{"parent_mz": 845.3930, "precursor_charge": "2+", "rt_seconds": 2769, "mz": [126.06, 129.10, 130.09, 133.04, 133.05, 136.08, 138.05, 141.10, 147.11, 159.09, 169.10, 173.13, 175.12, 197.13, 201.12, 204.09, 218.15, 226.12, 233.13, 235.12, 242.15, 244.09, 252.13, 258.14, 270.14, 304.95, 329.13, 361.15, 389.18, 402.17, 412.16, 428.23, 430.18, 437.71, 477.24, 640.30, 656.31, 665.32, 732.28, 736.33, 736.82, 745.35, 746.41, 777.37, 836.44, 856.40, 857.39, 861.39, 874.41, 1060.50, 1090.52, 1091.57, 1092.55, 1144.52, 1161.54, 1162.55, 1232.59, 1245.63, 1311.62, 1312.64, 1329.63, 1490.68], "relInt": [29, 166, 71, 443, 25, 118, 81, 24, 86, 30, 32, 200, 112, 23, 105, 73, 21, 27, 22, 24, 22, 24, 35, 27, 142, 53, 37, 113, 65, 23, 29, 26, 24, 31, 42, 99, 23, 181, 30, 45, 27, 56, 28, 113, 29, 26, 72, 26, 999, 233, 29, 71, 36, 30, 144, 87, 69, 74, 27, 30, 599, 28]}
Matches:
1) SLC[+57.0215]PATWPHYSGSAR (99%)
PTMs: carbamidomethylation on C3; Elemental formula: C74H108N22O22S; Theoretical neutral mass: 1688.7729 Da; Bond coverage: 10 of 14; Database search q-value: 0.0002; Protein: Uncharacterized protein (DPMN_013757, A0A9D4S3Y4); Position in protein: 308-322
Fragment assignments:
imm. C(cam) 133.04
imm. Y 136.08
internal-PA-CO 141.10
imm. W 159.09
internal-PA 169.10
a(2) 173.13
y(1) 175.12
b(2) 201.12
internal-PH 235.12
internal-PAT-H2O 252.13
internal-PAT 270.14
internal-C[+57.0215]PA 329.13
b(3) 361.15
y(7)++ 389.18
internal-C[+57.0215]PAT 430.18
y(8)++ 437.71
y(5) 477.24
y(6) 640.30
y(12)-H2O++ 656.31
y(12)++ 665.32
y(13)-H2O++ 736.33
y(13)-NH3++ 736.82
y(7) 777.37
y(8)-H2O 856.40
y(8)-NH3 857.39
y(8) 874.41
y(9) 1060.50
y(10)-NH3 1144.52
y(10) 1161.54
y(11) 1232.59
y(12)-H2O 1311.62
y(12)-H2O isotope 1312.64
y(12) 1329.63

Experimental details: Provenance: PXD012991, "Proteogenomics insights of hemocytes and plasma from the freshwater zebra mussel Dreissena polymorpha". The sample material stems from Dreissena polymorpha. Proteolysis was carried out with trypsin. Spectra from Q Exactive.